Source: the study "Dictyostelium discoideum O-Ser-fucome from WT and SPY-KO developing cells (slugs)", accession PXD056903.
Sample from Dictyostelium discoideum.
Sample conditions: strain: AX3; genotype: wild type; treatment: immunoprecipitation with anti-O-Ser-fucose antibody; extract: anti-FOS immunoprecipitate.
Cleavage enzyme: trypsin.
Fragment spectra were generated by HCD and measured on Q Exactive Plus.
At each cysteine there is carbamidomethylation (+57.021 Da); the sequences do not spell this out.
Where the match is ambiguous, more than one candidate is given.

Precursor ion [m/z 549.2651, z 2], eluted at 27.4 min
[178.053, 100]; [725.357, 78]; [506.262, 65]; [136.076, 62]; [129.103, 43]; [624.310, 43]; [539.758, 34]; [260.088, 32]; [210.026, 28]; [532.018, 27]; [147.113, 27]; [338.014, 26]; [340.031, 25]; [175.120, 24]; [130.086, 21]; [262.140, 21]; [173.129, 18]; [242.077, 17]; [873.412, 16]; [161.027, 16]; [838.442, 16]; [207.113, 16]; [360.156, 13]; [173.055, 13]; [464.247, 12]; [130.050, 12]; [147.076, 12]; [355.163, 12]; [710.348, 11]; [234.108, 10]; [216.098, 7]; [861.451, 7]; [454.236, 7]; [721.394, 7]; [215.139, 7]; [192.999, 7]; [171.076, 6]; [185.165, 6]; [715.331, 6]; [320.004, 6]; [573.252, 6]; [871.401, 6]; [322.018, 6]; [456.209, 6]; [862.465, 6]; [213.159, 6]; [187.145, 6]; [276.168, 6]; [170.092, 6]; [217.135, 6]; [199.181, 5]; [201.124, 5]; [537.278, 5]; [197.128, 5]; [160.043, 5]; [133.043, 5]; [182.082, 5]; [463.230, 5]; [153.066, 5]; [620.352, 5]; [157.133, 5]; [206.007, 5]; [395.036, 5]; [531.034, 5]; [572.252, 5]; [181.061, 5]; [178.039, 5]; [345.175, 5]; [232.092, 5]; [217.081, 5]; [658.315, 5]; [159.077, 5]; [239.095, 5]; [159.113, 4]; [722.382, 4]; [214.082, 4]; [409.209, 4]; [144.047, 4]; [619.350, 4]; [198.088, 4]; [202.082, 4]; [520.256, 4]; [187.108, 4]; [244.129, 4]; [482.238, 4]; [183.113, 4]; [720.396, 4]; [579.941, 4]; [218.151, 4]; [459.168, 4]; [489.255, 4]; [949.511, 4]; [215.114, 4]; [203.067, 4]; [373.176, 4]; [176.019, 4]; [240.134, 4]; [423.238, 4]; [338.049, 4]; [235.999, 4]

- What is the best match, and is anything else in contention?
  DGSLTSNFTR - very high

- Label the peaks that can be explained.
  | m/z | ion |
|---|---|
| 175.120 | y1 |
| 276.168 | y2 |
| 423.238 | y3 |
| 537.278 | y4 |
| 624.310 | y5 |
| 725.357 | y6 |
| 838.442 | y7 |
| 173.055 | b2 |
| 260.088 | b3 |
| 373.176 | b4 |
| 520.256 | y4-17 |
| 454.236 | y8-18^2+ |
| 242.077 | b3-18 |
| 355.163 | b4-18 |
| 456.209 | b5-18 |
| 232.092 | a3 |
| 345.175 | a4 |
Apparently also in the isolation window: GGTCTIPFDK (2+), giving y1 147.113, b3 216.098, y2 262.140, y3 409.209, y4 506.262, y6 720.396